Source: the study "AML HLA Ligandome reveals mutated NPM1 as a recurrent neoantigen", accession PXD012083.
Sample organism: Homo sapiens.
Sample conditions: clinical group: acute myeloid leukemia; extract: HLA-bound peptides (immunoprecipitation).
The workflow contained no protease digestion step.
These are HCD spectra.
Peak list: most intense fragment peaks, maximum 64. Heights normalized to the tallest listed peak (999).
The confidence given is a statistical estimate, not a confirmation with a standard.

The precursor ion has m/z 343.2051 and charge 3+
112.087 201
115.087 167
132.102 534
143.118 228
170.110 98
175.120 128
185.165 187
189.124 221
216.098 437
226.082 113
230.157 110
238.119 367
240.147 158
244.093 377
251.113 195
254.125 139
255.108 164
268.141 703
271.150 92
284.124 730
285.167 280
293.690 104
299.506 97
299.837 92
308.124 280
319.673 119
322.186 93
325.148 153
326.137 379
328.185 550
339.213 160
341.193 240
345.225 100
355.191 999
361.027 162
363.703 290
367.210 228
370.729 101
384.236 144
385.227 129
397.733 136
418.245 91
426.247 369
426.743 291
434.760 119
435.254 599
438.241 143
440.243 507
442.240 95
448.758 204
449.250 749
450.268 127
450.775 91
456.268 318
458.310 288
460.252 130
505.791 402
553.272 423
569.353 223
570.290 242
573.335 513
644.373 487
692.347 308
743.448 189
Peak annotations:
| m/z | ion |
|---|---|
| 132.10 | y1 +L |
| 189.12 | y2 +G |
| 458.31 | y4 +RL |
| 573.34 | y5 +D |
| 644.37 | y6 +A |
| 743.45 | y7 +V |
| 285.17 | b2 +QR |
| 384.24 | b3 +V |
| 363.70 | b6++ +ADR |
| 448.76 | b8++ +LG |
| 268.14 | b2-NH3 |
| 367.21 | b3-NH3 |
| 438.24 | b4-NH3 |
| 553.27 | b5-NH3 |
| 355.19 | b6-NH3++ |
| 440.24 | b8-NH3++ |
| 442.24 | int. RVAD |
| 112.09 | immonium R-NH3 |
Rank 1: QRVADRLGL (very high)
Formula: C43H78N16O13 | Calculated monoisotopic mass: 1026.5934 Da | Mass error: +0.0 ppm | Explained intensity: 38% | Cleavages seen: 7 of 8 | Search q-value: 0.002 | Species: Homo sapiens | Observed mass: 1026.593 Da | Residues whose order the peaks leave open: Q1-R2